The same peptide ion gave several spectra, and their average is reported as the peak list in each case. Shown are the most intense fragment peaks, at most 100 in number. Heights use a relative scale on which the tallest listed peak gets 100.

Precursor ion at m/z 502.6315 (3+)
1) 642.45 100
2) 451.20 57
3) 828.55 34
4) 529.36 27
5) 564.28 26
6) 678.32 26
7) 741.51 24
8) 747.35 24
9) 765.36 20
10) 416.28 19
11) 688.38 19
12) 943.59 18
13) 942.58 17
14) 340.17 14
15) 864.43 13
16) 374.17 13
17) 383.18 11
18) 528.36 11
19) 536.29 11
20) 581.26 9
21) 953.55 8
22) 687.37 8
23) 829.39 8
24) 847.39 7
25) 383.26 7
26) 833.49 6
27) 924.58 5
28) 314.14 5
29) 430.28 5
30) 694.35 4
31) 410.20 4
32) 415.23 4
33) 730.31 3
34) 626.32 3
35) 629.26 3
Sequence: HGQQLNSVLIIGVK
P(correct): 0.99
Next best: n/a
Mods: none
Elemental formula: C67H116N20O19
Calculated monoisotopic mass: 1504.8726 Da
Explained intensity: 81%
Backbone bonds with an ion: 7 of 13
Ion assignments:
| m/z | ion |
|---|---|
| 314.14 | int(GQQ) |
| 374.17 | b7-H2O++ |
| 383.18 | b7++ |
| 383.26 | int(IIGV) |
| 416.28 | y4+ |
| 451.20 | b4+ |
| 529.36 | y5+ |
| 536.29 | a5+ |
| 564.28 | b5+ |
| 642.45 | y6+ |
| 678.32 | b6+ |
| 741.51 | y7+ |
| 747.35 | b7-H2O+ |
| 765.36 | b7+ |
| 828.55 | y8+ |
| 847.39 | b8-NH3+ |
| 864.43 | b8+ |
| 924.58 | y9-H2O+ |
| 942.58 | y9+ |
| 943.59 | y9+ iso1 |

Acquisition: Source species: Zea mays. The fragmentation method was CID.